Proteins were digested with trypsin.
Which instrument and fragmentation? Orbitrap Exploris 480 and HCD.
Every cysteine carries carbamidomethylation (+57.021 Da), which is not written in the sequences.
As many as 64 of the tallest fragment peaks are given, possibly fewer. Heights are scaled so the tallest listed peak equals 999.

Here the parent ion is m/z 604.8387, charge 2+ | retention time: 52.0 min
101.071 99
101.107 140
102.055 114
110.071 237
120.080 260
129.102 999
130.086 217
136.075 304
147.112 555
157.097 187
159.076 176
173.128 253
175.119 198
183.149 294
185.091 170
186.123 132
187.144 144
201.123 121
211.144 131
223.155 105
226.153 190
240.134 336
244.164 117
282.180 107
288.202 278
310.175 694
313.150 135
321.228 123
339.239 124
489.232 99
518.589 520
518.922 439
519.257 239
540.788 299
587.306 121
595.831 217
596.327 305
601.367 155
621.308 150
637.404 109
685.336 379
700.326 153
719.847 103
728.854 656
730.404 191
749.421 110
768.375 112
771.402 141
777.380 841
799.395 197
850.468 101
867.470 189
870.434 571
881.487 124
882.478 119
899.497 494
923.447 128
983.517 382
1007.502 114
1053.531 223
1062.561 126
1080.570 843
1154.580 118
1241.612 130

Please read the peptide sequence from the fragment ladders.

The neutral mass is 1207.663 Da for the 2+ precursor at m/z 604.8387.

For the y series, read from the C-terminus and start from water plus a proton (19.018):
y1 147.112: +128.094 = K
y2 310.175: +163.063 = Y
y 700.326: +390.151 = a gap, left open
y 799.395: +99.069 = V
y 870.434: +71.039 = A
y 983.517: +113.083 = L/I
y 1080.570: +97.053 = P
Mass difference, last y ion to MH+: 128.10 = K

b series read N-terminus first; origin at a proton (1.007):
b2 226.153: +225.146 = perhaps K + P (order unknown)
b3 339.239: +113.086 = L/I
b 637.404: +298.165 = a gap, left open
b 899.497: +262.093 = perhaps D + F, or M + M (order unknown)
b 1062.561: +163.064 = Y
Mass difference, last b ion to MH+ minus H2O: 128.10 = K

Between the cleavages of b 637.404 and y 700.326, by the precursor mass: 128.05 = Q

Result: KPLAVQ{262.093}YK, incomplete where a mass is shown. L stands for leucine or isoleucine, which have the same mass.

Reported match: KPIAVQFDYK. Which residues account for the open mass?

262.093 Da is FD, whose residues add up to 262.095.
Calculated mass 1207.660 Da; observed 1207.663 Da.

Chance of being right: 99%
Peak annotations:
- y1, 147.11
- y2, 310.18
- y5, 700.33
- y6, 799.40
- y7, 870.43
- y8, 983.52
- y9, 1080.57
- y9^2, 540.79
- b2, 226.15
- b3, 339.24
- b6, 637.40
- b8, 899.50
- b9, 1062.56
- y1-H2O, 129.10
- y1-NH3, 130.09
- b3-H2O, 321.23
- b8-H2O, 881.49
- b8-NH3, 882.48
- a1, 101.11
- precursor-H2O^2, 595.83
- precursor-NH3^2, 596.33
- int PI-CO, 183.15
- int PI, 211.14
- int PIA, 282.18
- imm(Q), 101.07
- imm(F), 120.08
- imm(Y), 136.08
Apparently also in the isolation window: ASVPSGASTGEHEALELR (3+), giving b2 159.08, y1 175.12, y2 288.20, y5 601.37, y6 730.40, y7 867.47, y9 1053.53, y10 1154.58, y11 1241.61